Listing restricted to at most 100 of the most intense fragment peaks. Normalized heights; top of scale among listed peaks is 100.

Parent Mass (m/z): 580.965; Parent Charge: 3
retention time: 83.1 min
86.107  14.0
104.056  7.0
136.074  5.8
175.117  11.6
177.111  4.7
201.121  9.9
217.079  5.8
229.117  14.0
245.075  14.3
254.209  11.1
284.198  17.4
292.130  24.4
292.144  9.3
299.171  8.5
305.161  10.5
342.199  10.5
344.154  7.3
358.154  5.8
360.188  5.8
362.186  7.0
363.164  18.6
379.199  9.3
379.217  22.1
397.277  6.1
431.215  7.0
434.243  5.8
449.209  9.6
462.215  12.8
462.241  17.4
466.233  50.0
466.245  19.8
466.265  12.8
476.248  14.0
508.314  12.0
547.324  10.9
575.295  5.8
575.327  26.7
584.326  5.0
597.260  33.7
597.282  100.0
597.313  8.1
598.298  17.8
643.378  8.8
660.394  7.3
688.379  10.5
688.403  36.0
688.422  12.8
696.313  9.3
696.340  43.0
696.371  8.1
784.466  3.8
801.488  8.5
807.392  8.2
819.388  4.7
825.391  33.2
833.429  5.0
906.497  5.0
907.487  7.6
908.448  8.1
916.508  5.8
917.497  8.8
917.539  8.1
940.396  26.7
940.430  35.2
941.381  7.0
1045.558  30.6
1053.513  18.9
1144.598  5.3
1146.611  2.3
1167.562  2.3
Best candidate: YQAVLILDEVMSGFR 99%
PTMs: none
Elemental formula: C79H125N19O23S
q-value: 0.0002
Measured neutral mass: 1739.873 Da
Order not fixed by the main ion series: Y1-Q2, S12-F14
Explained peaks: [(136.074, "immonium Y"), (175.117, "y1"), (229.117, "int LD"), (284.198, "int AVL"), (292.130, "b2"), (299.171, "int QAV"), (305.161, "y2-NH3"), (362.186, "y3-NH3"), (363.164, "b3"), (434.243, "a4"), (449.209, "y4-NH3"), (462.241, "b4"), (466.245, "y4"), (547.324, "a5"), (575.295, "parent-NH3+++"), (575.327, "b5"), (597.282, "y5"), (688.403, "b6"), (696.340, "y6"), (784.466, "b7-NH3"), (801.488, "b7"), (807.392, "y7-H2O"), (825.391, "y7"), (916.508, "b8"), (940.430, "y8"), (1045.558, "b9"), (1053.513, "y9")]

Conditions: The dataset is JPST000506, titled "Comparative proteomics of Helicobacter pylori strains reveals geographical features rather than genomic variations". Conditions of this sample: organism: Helicobacter pylori. Protease for the digest: trypsin.